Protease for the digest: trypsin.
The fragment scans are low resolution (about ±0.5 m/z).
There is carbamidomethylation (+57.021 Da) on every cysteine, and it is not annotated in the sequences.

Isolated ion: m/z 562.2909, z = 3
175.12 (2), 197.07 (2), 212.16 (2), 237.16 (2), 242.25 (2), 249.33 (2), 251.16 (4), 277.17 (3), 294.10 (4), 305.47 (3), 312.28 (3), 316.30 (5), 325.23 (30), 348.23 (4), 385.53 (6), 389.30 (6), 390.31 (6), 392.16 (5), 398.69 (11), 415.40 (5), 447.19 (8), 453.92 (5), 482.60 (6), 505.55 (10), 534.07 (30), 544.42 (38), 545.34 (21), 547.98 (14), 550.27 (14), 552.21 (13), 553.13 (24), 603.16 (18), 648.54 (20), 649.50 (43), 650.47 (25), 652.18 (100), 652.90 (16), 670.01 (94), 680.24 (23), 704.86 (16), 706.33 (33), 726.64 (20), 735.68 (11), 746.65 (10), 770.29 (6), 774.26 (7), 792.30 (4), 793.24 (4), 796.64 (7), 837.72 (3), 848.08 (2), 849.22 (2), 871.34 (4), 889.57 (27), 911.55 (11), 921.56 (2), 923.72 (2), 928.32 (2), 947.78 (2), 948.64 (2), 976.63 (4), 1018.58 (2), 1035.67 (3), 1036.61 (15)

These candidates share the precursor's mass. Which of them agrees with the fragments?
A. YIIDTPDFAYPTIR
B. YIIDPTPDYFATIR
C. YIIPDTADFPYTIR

C.

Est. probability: 99%
Peaks accounted for: 249.33 is a2, 277.17 is b2, 325.23 is y5^2, 389.30 is y3, 648.54 is y11^2, 649.50 is y5, 704.86 is y12^2, 796.64 is y6, 889.57 is b8, 911.55 is y7, 1036.61 is b9